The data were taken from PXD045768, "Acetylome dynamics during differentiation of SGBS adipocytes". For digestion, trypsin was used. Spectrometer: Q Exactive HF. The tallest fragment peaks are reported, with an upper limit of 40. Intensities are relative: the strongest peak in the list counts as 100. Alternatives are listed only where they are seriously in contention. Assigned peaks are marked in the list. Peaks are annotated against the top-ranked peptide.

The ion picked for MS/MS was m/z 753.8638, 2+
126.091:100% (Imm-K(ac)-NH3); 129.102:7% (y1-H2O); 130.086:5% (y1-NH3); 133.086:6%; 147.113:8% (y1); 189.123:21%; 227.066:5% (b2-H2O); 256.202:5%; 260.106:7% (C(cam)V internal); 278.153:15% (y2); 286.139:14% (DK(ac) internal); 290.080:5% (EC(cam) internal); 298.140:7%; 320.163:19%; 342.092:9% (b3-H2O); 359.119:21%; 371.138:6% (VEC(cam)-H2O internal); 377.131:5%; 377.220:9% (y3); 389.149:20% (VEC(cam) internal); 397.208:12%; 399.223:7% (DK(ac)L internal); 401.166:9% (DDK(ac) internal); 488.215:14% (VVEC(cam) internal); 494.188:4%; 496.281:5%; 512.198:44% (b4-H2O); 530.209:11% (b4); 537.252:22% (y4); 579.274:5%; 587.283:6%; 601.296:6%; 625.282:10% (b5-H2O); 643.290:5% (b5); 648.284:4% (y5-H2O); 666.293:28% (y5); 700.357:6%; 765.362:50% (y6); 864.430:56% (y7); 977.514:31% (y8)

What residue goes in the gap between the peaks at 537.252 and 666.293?
The gap is 129.041, which matches glutamate (E), residue mass 129.043.

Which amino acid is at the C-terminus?
K = lysine.

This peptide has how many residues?
12 residues in total.

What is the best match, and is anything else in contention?
EDDK(ac)LVVEC(cam)VMK
Estimated probability: 99%
Alternative assignments: none

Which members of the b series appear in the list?
b4 and b5.